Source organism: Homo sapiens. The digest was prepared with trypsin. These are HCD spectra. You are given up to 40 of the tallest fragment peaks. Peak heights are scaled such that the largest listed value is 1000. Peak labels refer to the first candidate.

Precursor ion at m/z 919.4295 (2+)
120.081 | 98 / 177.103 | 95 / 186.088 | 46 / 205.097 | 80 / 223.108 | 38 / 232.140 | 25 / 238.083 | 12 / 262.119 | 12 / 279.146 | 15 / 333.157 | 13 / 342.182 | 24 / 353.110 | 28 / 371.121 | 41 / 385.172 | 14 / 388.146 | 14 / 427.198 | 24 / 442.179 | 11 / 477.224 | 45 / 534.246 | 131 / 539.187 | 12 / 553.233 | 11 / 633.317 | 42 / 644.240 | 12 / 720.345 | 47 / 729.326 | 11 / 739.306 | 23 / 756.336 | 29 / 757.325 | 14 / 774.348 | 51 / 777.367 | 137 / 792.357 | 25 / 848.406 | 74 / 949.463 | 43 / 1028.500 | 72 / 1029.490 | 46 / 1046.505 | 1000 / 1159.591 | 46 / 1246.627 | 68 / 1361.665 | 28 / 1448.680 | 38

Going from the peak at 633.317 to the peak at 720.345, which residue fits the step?
Peak-to-peak difference 87.028; matches serine (S), residue mass 87.032.

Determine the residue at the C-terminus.
Arginine, i.e. R.

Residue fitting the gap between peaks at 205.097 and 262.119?
For a gap of 57.022, the match is glycine (G), with residue mass 57.021.

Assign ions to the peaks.
1046.505 (y12), 777.367 (y9), 534.246 (y6), 120.081 (Imm-F), 177.103 (a2), 205.097 (b2), 848.406 (y10), 1028.500 (y12-H2O), 1246.627 (y14), 774.348 (b8-H2O), 720.345 (y8), 1159.591 (y13), 186.088 (int(GQ)), 477.224 (y5), 633.317 (y7), 1448.680 (y16), 232.140 (y2), 792.357 (b8), 388.146 (int(GQSN(+0.98))), 333.157 (int(FGQ)), 262.119 (b3)

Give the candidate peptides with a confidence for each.
GFGQSN(+0.98)SLPTAGSVGGGMGR
Probability correct: 98%
Lower-ranked matches: n/a

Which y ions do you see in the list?
y2, y5, y6, y7, y8, y9, y10, y12, y13, y14 and y16.